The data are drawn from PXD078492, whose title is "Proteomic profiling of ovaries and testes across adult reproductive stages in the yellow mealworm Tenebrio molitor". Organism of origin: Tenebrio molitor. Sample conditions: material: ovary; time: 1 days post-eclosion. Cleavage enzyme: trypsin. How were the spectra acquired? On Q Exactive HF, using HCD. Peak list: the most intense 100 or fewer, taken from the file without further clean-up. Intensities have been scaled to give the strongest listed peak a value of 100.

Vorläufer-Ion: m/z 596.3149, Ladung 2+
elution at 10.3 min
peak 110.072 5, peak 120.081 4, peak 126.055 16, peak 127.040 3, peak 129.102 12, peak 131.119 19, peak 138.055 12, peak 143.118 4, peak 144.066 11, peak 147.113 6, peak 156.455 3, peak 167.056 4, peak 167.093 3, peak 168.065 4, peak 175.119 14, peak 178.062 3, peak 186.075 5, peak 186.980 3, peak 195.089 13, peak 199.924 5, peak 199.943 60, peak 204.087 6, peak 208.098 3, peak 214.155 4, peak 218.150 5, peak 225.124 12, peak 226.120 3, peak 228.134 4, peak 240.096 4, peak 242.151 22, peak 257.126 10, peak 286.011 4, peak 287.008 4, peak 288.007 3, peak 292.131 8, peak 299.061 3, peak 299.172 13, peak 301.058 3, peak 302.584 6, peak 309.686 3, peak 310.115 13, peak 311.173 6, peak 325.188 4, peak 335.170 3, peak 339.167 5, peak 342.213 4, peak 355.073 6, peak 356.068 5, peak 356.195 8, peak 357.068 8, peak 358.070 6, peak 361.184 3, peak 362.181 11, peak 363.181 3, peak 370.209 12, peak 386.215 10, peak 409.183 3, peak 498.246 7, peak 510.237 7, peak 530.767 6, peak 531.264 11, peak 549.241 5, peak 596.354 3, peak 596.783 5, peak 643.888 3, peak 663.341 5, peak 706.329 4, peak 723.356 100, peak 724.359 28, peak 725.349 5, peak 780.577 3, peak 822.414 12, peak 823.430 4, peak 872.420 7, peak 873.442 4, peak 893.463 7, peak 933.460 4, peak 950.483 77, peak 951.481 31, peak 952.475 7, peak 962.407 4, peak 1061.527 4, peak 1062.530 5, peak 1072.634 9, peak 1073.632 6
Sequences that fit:
  IQGAVPQHADR, 99%
Mods: none; Formula: C50H82N18O16; Intensity explained: 53%; Backbone bonds with an ion: 7 of 10; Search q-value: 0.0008; Measured neutral mass: 1190.615 Da
Peak labels:
ion	m/z
imm(H)	110.072
y1	175.119
a2	214.155
b2-NH3	225.124
internal PQ	226.120
internal GAV	228.134
b2	242.151
internal QGA	257.126
b3	299.172
internal VPQ	325.188
a4	342.213
internal QGAV	356.195
y3	361.184
y6^2+	362.181
internal PQH	363.181
b4	370.209
y4	498.246
y10-H2O^2+	530.767
y10-NH3^2+	531.264
internal PQHAD	549.241
y6-NH3	706.329
y6	723.356
y6 isotope	724.359
y7	822.414
y8	893.463
y9-NH3	933.460
y9	950.483
y9 isotope	951.481
y10-NH3	1061.527
y10-NH3 isotope	1062.530